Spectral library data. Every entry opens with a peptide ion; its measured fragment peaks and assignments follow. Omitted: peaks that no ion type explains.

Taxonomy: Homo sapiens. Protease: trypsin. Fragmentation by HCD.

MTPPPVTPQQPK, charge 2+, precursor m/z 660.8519
104.052 / 119 "M immonium"
129.101 / 205 "y1-H2O"
167.118 / 605 "int PP-CO"
169.133 / 485 "int PV-CO"
195.113 / 1072 "int PP"
197.128 / 549 "int PV"
205.101 / 446 "a2"
215.085 / 298 "b2-H2O"
226.117 / 198 "int PQ"
226.154 / 276 "y2-H2O"
233.095 / 296 "b2"
244.165 / 1414 "y2"
294.181 / 130 "int PPV"
298.176 / 314 "int PVT"
312.136 / 155 "b3-H2O"
354.176 / 418 "int PQQ"
354.214 / 133 "y3-H2O"
355.196 / 203 "y3-NH3"
391.232 / 206 "int PPPV"
395.227 / 189 "int PPVT"
438.753 / 219 "y8-H2O(2+)"
447.756 / 1880 "y8(2+)"
455.225 / 165 "int TPQQ"
492.282 / 269 "int PPPVT"
496.282 / 8721 "y9(2+)"
544.808 / 10000 "y10(2+)"
597.335 / 1307 "y5"
651.345 / 209 "int PVTPQQ"
698.381 / 1182 "y6"
797.452 / 410 "y7"
894.503 / 4011 "y8"
991.559 / 1864 "y9"
1088.607 / 684 "y10"
Confidence: secure, 99%

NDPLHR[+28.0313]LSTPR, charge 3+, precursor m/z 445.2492
110.072 / 3055 "H immonium"
112.087 / 382 "R-NH3 immonium"
158.092 / 407 "y1-NH3"
175.119 / 1001 "y1"
202.083 / 1466 "a2"
230.078 / 1201 "b2"
255.145 / 561 "y2-NH3"
272.172 / 395 "y2"
368.893 / 3055 "y9(3+)"
379.238 / 605 "y6(2+)"
439.255 / 632 "y7-NH3(2+)"
439.579 / 539 "prec-NH3(3+)"
447.768 / 4510 "y7(2+)"
460.255 / 434 "y4"
504.310 / 3360 "y8(2+)"
544.326 / 398 "y9-NH3(2+)"
552.836 / 10000 "y9(2+)"
573.334 / 482 "y5"
580.313 / 592 "b10(2+)"
610.345 / 815 "y10(2+)"
Confidence: probable, 90%